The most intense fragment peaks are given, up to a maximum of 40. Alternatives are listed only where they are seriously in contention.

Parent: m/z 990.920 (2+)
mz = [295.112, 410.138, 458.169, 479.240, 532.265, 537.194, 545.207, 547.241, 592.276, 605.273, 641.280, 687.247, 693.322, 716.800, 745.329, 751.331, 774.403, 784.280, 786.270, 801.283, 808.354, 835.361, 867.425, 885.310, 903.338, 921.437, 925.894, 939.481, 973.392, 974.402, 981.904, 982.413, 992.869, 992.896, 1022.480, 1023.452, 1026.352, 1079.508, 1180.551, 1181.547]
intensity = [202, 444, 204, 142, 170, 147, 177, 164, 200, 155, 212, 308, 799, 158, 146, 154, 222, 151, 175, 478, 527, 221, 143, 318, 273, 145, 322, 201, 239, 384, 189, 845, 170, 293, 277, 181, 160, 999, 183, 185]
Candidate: MYDYNNTGTIDTNEMAK
Conf.: very strong
Could also be: none in contention
Calculated monoisotopic mass: 1979.8241 Da; Explained intensity: 57%; Cleavages seen: 10 of 16; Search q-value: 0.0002; Specificity: one end was not made by the enzyme; Residues the ladder does not order: M1-Y2, Y4-N5, N13-K17
Peak annotations: 295.112: b2; 410.138: b3; 592.276: y5; 687.247: b5; 693.322: y6; 801.283: b6; 808.354: y7; 835.361: y15-NH3++; 885.310: b7-NH3; 921.437: y8; 981.904: parent-H2O++; 982.413: parent-NH3++; 1022.480: y9; 1079.508: y10; 1180.551: y11; 1181.547: y11 isotope

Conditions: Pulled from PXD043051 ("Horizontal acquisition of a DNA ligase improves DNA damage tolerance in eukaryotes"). The sample was prepared from Adineta vaga. Experimental condition: material: whole animal soluble protein extract. The protease here was trypsin. MS/MS acquired on timsTOF Pro.